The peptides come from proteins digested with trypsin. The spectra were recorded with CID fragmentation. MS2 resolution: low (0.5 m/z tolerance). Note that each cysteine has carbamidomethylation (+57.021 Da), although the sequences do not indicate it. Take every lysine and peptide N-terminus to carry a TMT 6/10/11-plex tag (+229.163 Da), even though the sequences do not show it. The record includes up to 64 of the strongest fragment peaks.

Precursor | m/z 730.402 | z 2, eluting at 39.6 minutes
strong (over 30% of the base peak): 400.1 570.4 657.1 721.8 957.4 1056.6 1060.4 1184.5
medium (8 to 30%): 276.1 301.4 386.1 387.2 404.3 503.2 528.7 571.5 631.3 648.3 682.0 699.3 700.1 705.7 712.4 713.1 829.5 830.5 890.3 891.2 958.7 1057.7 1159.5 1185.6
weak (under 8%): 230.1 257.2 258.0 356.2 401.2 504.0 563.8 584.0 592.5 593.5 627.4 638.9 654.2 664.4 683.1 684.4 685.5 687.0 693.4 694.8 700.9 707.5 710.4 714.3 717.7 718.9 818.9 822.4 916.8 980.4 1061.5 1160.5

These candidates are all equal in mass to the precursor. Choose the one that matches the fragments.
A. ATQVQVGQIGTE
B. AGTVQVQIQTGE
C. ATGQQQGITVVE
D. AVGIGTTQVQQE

The answer is D. b and y ions matched: 2 for A, 2 for B, 2 for C and 15 for D.

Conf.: confident, 99%
Explained peaks:
* 258.0 = y2-H2O
* 276.1 = y2
* 386.1 = y3-H2O
* 400.1 = b2
* 401.2 = b2 13C
* 404.3 = y3
* 503.2 = y4
* 504.0 = y4 13C
* 570.4 = b4
* 571.5 = b4 13C
* 627.4 = b5
* 631.3 = y5
* 710.4 = b6-H2O
* 721.8 = p-H2O++
* 829.5 = b7
* 830.5 = b7 13C
* 890.3 = y8
* 891.2 = y8 13C
* 957.4 = b8
* 1056.6 = b9
* 1057.7 = b9 13C
* 1060.4 = y10
* 1061.5 = y10 13C
* 1159.5 = y11
* 1160.5 = y11 13C
* 1184.5 = b10
* 1185.6 = b10 13C